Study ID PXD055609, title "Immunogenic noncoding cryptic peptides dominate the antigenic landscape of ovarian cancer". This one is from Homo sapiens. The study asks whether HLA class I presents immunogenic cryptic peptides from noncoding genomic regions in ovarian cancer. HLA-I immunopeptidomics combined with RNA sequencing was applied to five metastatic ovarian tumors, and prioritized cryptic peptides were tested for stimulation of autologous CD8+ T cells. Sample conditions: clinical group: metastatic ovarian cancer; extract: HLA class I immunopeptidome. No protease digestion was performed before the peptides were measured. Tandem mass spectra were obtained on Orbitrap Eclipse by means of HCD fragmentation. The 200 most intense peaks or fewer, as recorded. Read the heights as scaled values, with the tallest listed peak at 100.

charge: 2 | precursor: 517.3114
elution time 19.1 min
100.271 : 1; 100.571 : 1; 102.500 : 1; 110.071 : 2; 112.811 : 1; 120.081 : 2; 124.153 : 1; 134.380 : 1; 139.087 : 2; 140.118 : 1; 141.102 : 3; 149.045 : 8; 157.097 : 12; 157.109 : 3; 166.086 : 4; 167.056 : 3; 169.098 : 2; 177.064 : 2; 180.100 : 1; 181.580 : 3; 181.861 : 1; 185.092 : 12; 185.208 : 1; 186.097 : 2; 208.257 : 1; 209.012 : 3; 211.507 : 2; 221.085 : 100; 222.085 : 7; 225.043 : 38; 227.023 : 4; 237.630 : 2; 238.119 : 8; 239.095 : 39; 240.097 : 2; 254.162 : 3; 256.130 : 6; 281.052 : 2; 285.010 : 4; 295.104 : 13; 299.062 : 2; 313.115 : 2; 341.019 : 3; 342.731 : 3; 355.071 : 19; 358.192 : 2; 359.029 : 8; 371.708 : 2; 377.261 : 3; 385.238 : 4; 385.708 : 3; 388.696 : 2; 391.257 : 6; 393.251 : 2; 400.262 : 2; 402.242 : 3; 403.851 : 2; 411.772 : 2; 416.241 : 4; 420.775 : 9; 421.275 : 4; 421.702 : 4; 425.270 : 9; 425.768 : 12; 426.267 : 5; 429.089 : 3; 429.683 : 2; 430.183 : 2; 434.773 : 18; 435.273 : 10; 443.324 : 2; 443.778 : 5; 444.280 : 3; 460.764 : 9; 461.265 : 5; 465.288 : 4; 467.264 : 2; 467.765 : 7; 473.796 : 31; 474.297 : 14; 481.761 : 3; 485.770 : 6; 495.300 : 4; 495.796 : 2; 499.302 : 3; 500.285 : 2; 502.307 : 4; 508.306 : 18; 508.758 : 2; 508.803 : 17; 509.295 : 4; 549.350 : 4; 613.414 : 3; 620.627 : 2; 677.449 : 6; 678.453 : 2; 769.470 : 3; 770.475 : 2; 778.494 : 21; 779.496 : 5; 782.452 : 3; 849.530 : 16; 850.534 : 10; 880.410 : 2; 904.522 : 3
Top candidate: SPATKRKVF, 99%
Modifications: none; Molecular formula: C47H80N14O12; Backbone bonds with an ion: 8 of 8; Protein: Kelch-like protein 24 (KLHL24, Q6TFL4); Position in protein: 19-27; Observed mass: 1032.608 Da; Order not fixed by the main ion series: none
Annotated peaks: 473.796: y8++; 778.494: y6; 508.306: parent-H2O++; 434.773: b8++; 508.803: parent-H2O++ M+1; 849.530: y7; 474.297: y8++ M+1; 425.768: b8-H2O++; 157.097: a2; 185.092: b2; 850.534: y7 M+1; 435.273: b8++ M+1; 425.270: y7++; 238.119: b3-H2O; 677.449: y5; 256.130: b3; 779.496: y6 M+1; 426.267: b8-H2O++ M+1; 166.086: y1; 549.350: y4; 385.238: b7++; 465.288: y8-NH3++; 769.470: b7; 120.081: imm(F); 467.264: b5-H2O; 770.475: b7 M+1; 393.251: y3; 678.453: y5 M+1; 186.097: b2 M+1